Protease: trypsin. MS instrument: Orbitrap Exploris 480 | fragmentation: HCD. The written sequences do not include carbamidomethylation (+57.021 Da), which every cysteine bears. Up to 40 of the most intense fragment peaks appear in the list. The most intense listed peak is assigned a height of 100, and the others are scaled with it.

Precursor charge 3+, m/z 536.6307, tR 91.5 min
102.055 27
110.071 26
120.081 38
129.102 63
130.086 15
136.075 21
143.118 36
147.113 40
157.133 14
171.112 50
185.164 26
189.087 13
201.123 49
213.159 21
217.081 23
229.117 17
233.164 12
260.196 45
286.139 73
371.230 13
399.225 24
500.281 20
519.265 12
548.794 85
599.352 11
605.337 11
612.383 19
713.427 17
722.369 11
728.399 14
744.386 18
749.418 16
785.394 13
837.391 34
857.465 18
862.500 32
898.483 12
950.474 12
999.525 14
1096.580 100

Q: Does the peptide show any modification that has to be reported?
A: None to report.

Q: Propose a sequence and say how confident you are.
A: IGIDIPTLCHIDLK
Confidence: firm, 99%

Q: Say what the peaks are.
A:
mz,ion
147.11,y1+
260.20,y2+
785.39,y6+
898.48,y7+
999.53,y8+
1096.58,y9+
548.79,y9++
605.34,y10++
171.11,b2+
399.23,b4+
129.10,y1-H2O+
130.09,y1-NH3+
143.12,a2+
371.23,a4+
201.12,ID-CO internal
229.12,ID internal
286.14,GID internal
722.37,PTLCHI internal
110.07,imm. H

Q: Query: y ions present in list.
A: y1, y2, y6, y7, y8, y9 and y10.

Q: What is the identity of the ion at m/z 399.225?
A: The m/z 399.225 peak is b4+, meaning the first 4 residues (IGID), charge 1+.